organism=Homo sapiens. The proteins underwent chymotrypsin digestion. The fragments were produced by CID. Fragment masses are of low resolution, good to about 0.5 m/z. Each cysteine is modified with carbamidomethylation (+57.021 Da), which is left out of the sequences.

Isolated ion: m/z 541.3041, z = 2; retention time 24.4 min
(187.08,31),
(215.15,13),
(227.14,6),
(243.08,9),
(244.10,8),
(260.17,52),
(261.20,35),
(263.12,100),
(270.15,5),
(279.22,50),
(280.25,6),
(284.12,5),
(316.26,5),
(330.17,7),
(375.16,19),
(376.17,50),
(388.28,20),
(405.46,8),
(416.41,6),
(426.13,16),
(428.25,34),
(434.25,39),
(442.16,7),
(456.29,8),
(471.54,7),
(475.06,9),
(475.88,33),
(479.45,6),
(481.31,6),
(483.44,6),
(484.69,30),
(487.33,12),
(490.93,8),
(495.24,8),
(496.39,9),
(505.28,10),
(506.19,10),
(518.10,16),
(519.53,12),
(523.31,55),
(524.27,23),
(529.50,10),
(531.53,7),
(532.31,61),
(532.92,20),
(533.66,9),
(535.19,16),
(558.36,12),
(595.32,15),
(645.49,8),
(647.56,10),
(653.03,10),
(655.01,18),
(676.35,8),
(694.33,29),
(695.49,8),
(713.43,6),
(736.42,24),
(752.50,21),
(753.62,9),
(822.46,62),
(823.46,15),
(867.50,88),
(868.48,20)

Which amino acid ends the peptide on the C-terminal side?
L/I, that is, leucine or isoleucine.

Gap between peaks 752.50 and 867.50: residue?
Difference 115.00, in line with aspartate (D) (residue mass 115.03).

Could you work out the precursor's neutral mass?
The neutral mass is 1080.594 Da, from (m/z − 1.00728) × 2.

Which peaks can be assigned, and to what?
- 260.17: y2 +KL
- 388.28: y4 +GA
- 487.33: y5 +V
- 558.36: y6 +A
- 752.50: y8 +GH
- 867.50: y9 +D
- 434.25: y9^2
- 490.93: y10^2 +I
- 215.15: b2 +TI
- 330.17: b3 +D
- 595.32: b6 +GHA
- 694.33: b7 +V
- 376.17: b8^2 +G
- 822.46: b9 +A
- 475.88: b10^2 +K
- 506.19: b5-H2O
- 676.35: b7-H2O
- 187.08: a2
- 532.31: parent-H2O^2
- 753.62: y8+i
- 823.46: b9+i
- 868.48: y9+i

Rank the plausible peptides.
TIDGHAVGAKL [99%]

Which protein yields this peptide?
IgGFc-binding protein (FCGBP, Q9Y6R7), residues 371 to 381.

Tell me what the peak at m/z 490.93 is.
You are looking at y10^2 at m/z 490.93, which corresponds to the last 10 residues (IDGHAVGAKL), charge 2+.